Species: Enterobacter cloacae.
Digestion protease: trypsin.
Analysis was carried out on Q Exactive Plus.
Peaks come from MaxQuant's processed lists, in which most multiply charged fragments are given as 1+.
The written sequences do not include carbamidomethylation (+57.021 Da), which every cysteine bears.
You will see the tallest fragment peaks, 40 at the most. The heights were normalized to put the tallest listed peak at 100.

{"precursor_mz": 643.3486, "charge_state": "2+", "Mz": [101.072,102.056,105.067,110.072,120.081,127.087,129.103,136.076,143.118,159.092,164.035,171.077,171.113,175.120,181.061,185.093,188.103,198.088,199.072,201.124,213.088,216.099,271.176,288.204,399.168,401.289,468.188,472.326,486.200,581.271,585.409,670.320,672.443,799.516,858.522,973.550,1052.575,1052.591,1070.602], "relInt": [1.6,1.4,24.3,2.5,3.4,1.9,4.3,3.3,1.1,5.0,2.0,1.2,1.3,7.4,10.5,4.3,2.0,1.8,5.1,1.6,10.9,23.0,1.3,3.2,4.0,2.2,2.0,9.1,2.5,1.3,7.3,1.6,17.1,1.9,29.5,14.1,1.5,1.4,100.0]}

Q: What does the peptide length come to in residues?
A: It has 11 residues.

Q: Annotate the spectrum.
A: {"y1 +R": 175.120, "y2 +L": 288.204, "y3 +L": 401.289, "y4 +A": 472.326, "y5 +I": 585.409, "y6 +S": 672.443, "y7 +W": 858.522, "y8 +D": 973.550, "y9 +P": 1070.602, "b2 +SQ": 216.099, "y2-NH3": 271.176, "y9-H2O": 1052.591, "b2-H2O": 198.088, "b2-NH3": 199.072, "a2": 188.103, "internal PD-CO": 185.093, "internal SI": 201.124, "internal PD": 213.088, "internal PDW": 399.168, "internal PDWS": 486.200, "internal PDWSIA": 670.320, "immonium Q": 101.072, "immonium W": 159.092}

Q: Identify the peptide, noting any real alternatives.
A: SQPDWSIALLR
Conf.: firm
Lower-ranked matches: -

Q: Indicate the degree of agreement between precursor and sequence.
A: Error 0.0 ppm vs. calculated m/z 643.3486.